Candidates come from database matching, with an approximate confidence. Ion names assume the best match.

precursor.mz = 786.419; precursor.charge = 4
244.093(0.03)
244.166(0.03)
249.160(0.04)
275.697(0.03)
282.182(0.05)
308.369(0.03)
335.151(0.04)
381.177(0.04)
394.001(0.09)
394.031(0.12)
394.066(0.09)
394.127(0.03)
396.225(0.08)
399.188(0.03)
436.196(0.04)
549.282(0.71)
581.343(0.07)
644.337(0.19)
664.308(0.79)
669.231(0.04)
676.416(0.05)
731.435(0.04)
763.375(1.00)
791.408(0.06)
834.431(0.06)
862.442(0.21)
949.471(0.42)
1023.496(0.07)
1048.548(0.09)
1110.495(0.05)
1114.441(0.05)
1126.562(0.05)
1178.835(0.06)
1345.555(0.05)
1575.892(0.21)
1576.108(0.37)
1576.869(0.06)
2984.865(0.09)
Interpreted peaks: 282.18 -> int IPA | 335.15 -> y2 | 396.23 -> int PALN | 399.19 -> int PDVS | 436.20 -> y3 | 549.28 -> y4 | 581.34 -> int PALNGK | 664.31 -> y5 | 763.38 -> y6 | 862.44 -> y7 | 949.47 -> y8 | 1048.55 -> y9
Likeliest peptide: VIPALNGKLTGM[Oxidation]AFRVPTPDVSVVDLTC[Carbamidomethyl]R
Chance of being right: 0.90
PTMs: oxidation on M12 and carbamidomethylation on C28; Chemical formula: C138H232N38O41S2; Calculated monoisotopic mass: 3141.6679 Da; Share of listed intensity explained: 63%; Bonds covered: 8 of 28; Measured neutral mass: 3141.647 Da
Another precursor seems to contribute: KDLYSNIVLSGGSTMFPGISDR (3+, m/z 786.40): 644.34 -> y6 | 791.41 -> y7 | 834.43 -> b7 | 1023.50 -> y9

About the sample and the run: The biological material was derived from Schistosoma mansoni. Adult worms perfused from mice at 45 days, fixed in RNAlater, microdissected; sonicated, RapiGest denaturation, reduction/alkylation, trypsin digestion; nano-LC-MS/MS DDA on Q Exactive HF, Orbitrap Fusion (CID/HCD) or Q Exactive (geLC). The sample: material: esophageal fragment; time: adult, 45 days after mouse infection. Digestion of the proteins employed trypsin.